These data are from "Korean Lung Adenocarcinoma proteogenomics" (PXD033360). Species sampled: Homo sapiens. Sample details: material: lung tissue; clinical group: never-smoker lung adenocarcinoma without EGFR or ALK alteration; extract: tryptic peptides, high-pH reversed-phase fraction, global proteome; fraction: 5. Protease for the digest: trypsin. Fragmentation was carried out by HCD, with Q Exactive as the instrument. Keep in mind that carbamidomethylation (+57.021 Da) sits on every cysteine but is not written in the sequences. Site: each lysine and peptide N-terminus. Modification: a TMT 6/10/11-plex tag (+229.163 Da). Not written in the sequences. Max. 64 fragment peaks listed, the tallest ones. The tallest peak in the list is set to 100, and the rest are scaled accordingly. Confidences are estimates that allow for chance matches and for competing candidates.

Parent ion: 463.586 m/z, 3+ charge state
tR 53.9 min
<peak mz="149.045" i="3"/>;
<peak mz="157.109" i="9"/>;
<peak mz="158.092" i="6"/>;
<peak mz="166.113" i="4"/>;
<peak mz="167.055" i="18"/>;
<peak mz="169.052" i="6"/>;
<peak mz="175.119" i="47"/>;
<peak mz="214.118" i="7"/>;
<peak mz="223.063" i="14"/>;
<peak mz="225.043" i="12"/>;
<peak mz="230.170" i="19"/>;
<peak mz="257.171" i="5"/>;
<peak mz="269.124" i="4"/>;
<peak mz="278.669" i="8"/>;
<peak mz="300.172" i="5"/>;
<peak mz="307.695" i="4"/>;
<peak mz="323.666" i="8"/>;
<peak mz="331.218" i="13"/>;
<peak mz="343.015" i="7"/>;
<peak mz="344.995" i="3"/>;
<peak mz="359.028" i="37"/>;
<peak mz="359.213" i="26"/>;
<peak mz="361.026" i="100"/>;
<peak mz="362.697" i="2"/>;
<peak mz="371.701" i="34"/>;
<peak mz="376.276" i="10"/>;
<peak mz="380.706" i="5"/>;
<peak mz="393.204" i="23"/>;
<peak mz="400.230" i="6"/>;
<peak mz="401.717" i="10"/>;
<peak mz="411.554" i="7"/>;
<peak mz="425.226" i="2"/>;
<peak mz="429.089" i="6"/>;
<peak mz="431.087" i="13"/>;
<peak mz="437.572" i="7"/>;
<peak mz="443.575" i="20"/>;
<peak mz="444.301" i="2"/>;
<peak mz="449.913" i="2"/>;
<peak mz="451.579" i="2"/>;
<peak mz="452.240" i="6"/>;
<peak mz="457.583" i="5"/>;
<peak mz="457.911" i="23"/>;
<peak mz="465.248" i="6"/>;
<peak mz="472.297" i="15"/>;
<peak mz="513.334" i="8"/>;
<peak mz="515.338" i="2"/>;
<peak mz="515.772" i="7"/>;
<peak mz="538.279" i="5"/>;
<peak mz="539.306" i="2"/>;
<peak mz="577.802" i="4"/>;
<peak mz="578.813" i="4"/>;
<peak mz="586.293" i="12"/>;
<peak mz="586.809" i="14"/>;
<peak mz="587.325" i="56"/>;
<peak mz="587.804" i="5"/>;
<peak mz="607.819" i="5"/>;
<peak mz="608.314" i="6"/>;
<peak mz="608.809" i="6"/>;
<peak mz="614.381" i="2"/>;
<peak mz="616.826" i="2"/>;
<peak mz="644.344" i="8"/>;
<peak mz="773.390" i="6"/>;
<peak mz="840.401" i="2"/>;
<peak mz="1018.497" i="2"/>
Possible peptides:
1. ELDGERERR [high, 99%]
Elemental formula: C53[13C]4H98N19[15N]O20
Intensity explained: 40%
Taxon: Homo sapiens
Neutral mass: 1387.736 Da
Ions assigned:
<peak mz="149.045" i="3"/> unknown;
<peak mz="157.109" i="9"/> y1-18;
<peak mz="158.092" i="6"/> y1-17;
<peak mz="166.113" i="4"/> y2^2;
<peak mz="167.055" i="18"/> unknown;
<peak mz="169.052" i="6"/> unknown;
<peak mz="175.119" i="47"/> y1;
<peak mz="214.118" i="7"/> unknown;
<peak mz="223.063" i="14"/> unknown;
<peak mz="225.043" i="12"/> unknown;
<peak mz="230.170" i="19"/> intact tag;
<peak mz="257.171" i="5"/> unknown;
<peak mz="269.124" i="4"/> unknown;
<peak mz="278.669" i="8"/> unknown;
<peak mz="300.172" i="5"/> y4-17^2;
<peak mz="307.695" i="4"/> unknown;
<peak mz="323.666" i="8"/> unknown;
<peak mz="331.218" i="13"/> y2;
<peak mz="343.015" i="7"/> unknown;
<peak mz="344.995" i="3"/> unknown;
<peak mz="359.028" i="37"/> unknown;
<peak mz="359.213" i="26"/> b1;
<peak mz="361.026" i="100"/> unknown;
<peak mz="362.697" i="2"/> unknown;
<peak mz="371.701" i="34"/> unknown;
<peak mz="376.276" i="10"/> unknown;
<peak mz="380.706" i="5"/> unknown;
<peak mz="393.204" i="23"/> y6-17^2;
<peak mz="400.230" i="6"/> unknown;
<peak mz="401.717" i="10"/> y6^2;
<peak mz="411.554" i="7"/> unknown;
<peak mz="425.226" i="2"/> unknown;
<peak mz="429.089" i="6"/> unknown;
<peak mz="431.087" i="13"/> unknown;
<peak mz="437.572" i="7"/> unknown;
<peak mz="443.575" i="20"/> unknown;
<peak mz="444.301" i="2"/> a2;
<peak mz="449.913" i="2"/> unknown;
<peak mz="451.579" i="2"/> unknown;
<peak mz="452.240" i="6"/> unknown;
<peak mz="457.583" i="5"/> precursor-18^3;
<peak mz="457.911" i="23"/> precursor-17^3;
<peak mz="465.248" i="6"/> b6^2;
<peak mz="472.297" i="15"/> b2;
<peak mz="513.334" i="8"/> unknown;
<peak mz="515.338" i="2"/> unknown;
<peak mz="515.772" i="7"/> y8^2;
<peak mz="538.279" i="5"/> unknown;
<peak mz="539.306" i="2"/> unknown;
<peak mz="577.802" i="4"/> unknown;
<peak mz="578.813" i="4"/> unknown;
<peak mz="586.293" i="12"/> unknown;
<peak mz="586.809" i="14"/> unknown;
<peak mz="587.325" i="56"/> b3;
<peak mz="587.804" i="5"/> unknown;
<peak mz="607.819" i="5"/> b8^2;
<peak mz="608.314" i="6"/> unknown;
<peak mz="608.809" i="6"/> unknown;
<peak mz="614.381" i="2"/> unknown;
<peak mz="616.826" i="2"/> unknown;
<peak mz="644.344" i="8"/> b4;
<peak mz="773.390" i="6"/> b5;
<peak mz="840.401" i="2"/> unknown;
<peak mz="1018.497" i="2"/> unknown